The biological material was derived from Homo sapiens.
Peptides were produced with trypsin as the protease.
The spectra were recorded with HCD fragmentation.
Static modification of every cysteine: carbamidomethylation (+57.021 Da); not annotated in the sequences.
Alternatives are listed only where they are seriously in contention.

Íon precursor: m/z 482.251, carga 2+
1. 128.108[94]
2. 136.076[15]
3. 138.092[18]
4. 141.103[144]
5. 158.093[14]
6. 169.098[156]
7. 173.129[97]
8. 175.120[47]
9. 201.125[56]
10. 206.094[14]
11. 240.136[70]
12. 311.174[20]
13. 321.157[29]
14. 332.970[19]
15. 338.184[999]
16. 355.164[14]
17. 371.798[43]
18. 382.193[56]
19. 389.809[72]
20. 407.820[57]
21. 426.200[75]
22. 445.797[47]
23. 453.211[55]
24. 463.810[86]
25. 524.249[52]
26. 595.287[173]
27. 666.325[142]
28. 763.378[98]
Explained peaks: 175.120 [y1]; 338.184 [y2]; 453.211 [y3]; 524.249 [y4]; 595.287 [y5]; 666.325 [y6]; 763.378 [y7]; 382.193 [y7++]; 201.125 [b2]; 158.093 [y1-NH3]; 321.157 [y2-NH3]; 173.129 [a2]; 141.103 [int(PA-CO)]; 169.098 [int(PA)]; 240.136 [int(PAA)]; 311.174 [int(PAAA)]; 426.200 [int(PAAAN(deam))]; 136.076 [imm Y]
Potential peptides:
1. VTPAAAN(deam)YR [99%]
Mods: deamidation on N7
Calculated monoisotopic mass: 962.4821 Da
Share of listed intensity explained: 83%
Protein: TRAF-type zinc finger domain-containing protein 1 (TRAFD1, O14545)
Protein positions: 551-559
Protein's organism: Homo sapiens
Measured neutral mass: 962.487 Da
Order not fixed by the main ion series: V1-T2